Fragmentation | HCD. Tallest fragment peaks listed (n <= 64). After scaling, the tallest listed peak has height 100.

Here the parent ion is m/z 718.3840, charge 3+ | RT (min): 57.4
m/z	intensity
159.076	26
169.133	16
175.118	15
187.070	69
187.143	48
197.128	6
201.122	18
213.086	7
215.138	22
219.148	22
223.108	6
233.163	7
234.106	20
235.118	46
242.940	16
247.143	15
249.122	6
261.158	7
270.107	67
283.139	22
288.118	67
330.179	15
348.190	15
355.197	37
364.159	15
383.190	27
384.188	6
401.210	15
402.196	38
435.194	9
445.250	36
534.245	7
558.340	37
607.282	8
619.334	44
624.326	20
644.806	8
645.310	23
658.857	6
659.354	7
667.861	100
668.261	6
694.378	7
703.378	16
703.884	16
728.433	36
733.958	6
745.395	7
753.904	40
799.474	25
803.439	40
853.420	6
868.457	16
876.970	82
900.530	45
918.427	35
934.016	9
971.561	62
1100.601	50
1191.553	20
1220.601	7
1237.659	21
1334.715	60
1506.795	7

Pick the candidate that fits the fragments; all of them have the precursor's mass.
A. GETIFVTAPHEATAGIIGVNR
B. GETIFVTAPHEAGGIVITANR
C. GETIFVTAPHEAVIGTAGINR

A = GETIFVTAPHEATAGIIGVNR.

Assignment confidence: confident
Peak annotations: 159.076 -> a2, 175.118 -> y1, 187.070 -> b2, 187.143 -> int TI-CO, 197.128 -> int TI-H2O, 201.122 -> int VT, 215.138 -> int TI, 219.148 -> int FV-CO, 233.163 -> int IF-CO, 235.118 -> int PH, 247.143 -> int FV, 261.158 -> int IF, 270.107 -> b3-H2O, 288.118 -> b3, 330.179 -> int FVT-H2O, 348.190 -> int FVT, 364.159 -> int PHE, 383.190 -> b4-H2O, 435.194 -> int APHE, 445.250 -> y4, 607.282 -> int PHEATA, 619.334 -> y12++, 658.857 -> y13-H2O++, 659.354 -> y13-H2O++ isotope, 667.861 -> y13++, 694.378 -> y14-H2O++, 703.378 -> y14++, 703.884 -> y14++ isotope, 728.433 -> y7, 745.395 -> y15-NH3++, 753.904 -> y15++, 799.474 -> y8, 803.439 -> y16++, 868.457 -> y17-NH3++, 876.970 -> y17++, 900.530 -> y9, 971.561 -> y10, 1100.601 -> y11, 1237.659 -> y12, 1334.715 -> y13, 1506.795 -> y15